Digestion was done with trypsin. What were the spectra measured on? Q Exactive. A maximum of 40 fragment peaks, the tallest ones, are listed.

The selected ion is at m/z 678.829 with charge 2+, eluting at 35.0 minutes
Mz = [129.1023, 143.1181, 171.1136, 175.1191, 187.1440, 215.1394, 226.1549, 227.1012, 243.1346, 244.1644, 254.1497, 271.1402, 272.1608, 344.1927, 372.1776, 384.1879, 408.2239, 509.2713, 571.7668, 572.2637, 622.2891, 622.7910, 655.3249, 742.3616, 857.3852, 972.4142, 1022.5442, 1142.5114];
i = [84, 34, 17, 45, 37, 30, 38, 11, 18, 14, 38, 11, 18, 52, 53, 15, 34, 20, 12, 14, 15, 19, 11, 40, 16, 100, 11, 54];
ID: ITGIDDSNSAHAR (high)
Modified residues: none
Matched intensity: 60%
Bonds covered: 8 of 12
Residues the ladder does not order: N8-A12
Peak assignments:
| m/z | ion |
|---|---|
| 972.41 | y9 |
| 1142.51 | y11 |
| 175.12 | y1 |
| 742.36 | y7 |
| 254.15 | b3-H2O |
| 187.14 | a2 |
| 143.12 | internal-GI-CO |
| 215.14 | b2 |
| 622.79 | y12^2+i |
| 272.16 | b3 |
| 171.11 | internal-GI |
| 857.39 | y8 |
| 622.29 | y12^2 |
| 244.16 | a3 |
| 572.26 | y11^2+i |
| 571.77 | y11^2 |
| 655.32 | y6 |